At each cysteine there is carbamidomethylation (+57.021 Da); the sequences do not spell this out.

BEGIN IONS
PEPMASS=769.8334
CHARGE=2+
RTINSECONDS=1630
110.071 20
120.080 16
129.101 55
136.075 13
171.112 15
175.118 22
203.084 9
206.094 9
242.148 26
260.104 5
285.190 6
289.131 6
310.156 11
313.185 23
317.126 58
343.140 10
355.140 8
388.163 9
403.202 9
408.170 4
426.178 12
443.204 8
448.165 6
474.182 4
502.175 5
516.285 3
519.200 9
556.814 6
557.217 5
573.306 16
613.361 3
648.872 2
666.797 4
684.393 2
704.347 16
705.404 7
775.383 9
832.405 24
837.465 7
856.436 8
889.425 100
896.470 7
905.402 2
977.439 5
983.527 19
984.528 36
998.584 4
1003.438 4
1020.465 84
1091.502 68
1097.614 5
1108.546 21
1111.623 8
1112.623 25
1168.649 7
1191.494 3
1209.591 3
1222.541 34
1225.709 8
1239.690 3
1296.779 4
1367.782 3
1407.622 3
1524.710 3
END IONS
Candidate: MGQMAMGGAMGINNR, 99%
Modifications: none | Bonds covered: 12 of 14 | Protein: Non-POU domain-containing octamer-binding protein (NONO, Q15233) | Position in protein: 384-398 | Organism: Homo sapiens
Interpreted peaks: [(175.118, "y1"), (403.202, "y3"), (516.285, "y4"), (573.306, "y5"), (704.347, "y6"), (775.383, "y7"), (832.405, "y8"), (889.425, "y9"), (1020.465, "y10"), (1091.502, "y11"), (1222.541, "y12"), (1407.622, "y14"), (317.126, "b3"), (448.165, "b4"), (519.200, "b5"), (1003.438, "y10-17"), (502.175, "b5-17"), (289.131, "a3"), (171.112, "internal GI"), (203.084, "internal MA"), (260.104, "internal QM"), (388.163, "internal GQMA")]

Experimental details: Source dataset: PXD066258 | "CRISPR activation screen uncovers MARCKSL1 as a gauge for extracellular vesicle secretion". The sample derives from Homo sapiens. Protein cleavage by trypsin. Spectra were acquired by HCD fragmentation.